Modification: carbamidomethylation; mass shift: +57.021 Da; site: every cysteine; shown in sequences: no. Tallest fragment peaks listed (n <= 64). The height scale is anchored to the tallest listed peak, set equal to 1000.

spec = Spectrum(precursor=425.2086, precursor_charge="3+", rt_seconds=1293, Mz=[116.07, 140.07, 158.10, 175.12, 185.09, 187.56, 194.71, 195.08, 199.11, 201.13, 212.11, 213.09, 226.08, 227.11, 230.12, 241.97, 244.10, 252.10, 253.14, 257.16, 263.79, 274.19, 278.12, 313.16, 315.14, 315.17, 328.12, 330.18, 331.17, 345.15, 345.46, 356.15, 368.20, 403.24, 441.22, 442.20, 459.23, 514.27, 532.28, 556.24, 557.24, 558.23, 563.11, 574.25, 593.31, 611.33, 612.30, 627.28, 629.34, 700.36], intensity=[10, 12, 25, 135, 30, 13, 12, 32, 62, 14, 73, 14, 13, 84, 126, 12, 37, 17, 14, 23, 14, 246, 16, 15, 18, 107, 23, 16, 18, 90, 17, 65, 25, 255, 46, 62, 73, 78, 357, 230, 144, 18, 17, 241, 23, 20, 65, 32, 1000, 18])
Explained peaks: y1-NH3 158.10; y1 175.12; int PE-CO 199.11; b2-H2O 212.11; b2-NH3 213.09; int PE 227.11; b2 230.12; int QD 244.10; y2-NH3 257.16; y2 274.19; b3-H2O 313.16; int QDA 315.14; y5++ 315.17; b3 331.17; int TQD 345.15; int PEE 356.15; y3 403.24; b4-H2O 441.22; b4-NH3 442.20; b4 459.23; y4-H2O 514.27; y4 532.28; b5-H2O 556.24; b5 574.25; y5-H2O 611.33; y5-NH3 612.30; b6-H2O 627.28; y5 629.34
Proposed peptides:
1. QTTQDAPEEVR (99%)
Mods: none | Elemental formula: C51H84N16O22 | Precursor error: +7.3 ppm | Intensity explained: 88% | Bond coverage: 9 of 10

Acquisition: In terms of species, the sample is from Homo sapiens. Proteolytic enzyme: trypsin. The method of fragmentation was HCD.